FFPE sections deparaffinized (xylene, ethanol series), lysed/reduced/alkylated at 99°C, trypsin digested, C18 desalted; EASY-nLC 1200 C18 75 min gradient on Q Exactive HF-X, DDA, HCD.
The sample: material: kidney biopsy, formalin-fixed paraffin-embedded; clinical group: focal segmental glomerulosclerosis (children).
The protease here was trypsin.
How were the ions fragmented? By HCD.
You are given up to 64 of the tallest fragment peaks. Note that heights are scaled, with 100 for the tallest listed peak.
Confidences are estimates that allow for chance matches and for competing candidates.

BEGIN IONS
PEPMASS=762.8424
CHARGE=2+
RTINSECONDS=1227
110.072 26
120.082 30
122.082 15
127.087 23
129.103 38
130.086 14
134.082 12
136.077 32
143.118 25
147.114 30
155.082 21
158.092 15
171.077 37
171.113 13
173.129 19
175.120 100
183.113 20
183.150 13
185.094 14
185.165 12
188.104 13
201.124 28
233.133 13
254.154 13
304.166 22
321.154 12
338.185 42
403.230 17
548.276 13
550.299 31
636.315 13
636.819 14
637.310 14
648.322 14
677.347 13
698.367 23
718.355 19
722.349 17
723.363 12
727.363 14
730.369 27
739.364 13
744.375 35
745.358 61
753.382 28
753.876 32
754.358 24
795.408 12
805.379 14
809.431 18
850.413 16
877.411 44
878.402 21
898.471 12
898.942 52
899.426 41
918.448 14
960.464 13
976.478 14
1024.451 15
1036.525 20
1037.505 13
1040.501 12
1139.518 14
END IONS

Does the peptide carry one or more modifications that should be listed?
Yes, oxidation on M6.

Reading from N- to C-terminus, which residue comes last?
R = arginine.

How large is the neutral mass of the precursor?
In daltons, 1523.670, from (m/z − 1.00728) × 2.

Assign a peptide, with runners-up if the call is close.
LSADNM[+15.9949]DPDFVER
Match probability: 99%

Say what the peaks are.
120.082 Imm-F | 158.092 y1-NH3+ | 173.129 a2+ | 175.120 y1+ | 183.113 b2-H2O+ | 201.124 b2+ | 254.154 b3-H2O+ | 304.166 y2+ | 403.230 y3+ | 550.299 y4+ | 744.375 y6-H2O+ | 745.358 y6-NH3+ | 877.411 y7+ | 1024.451 y8+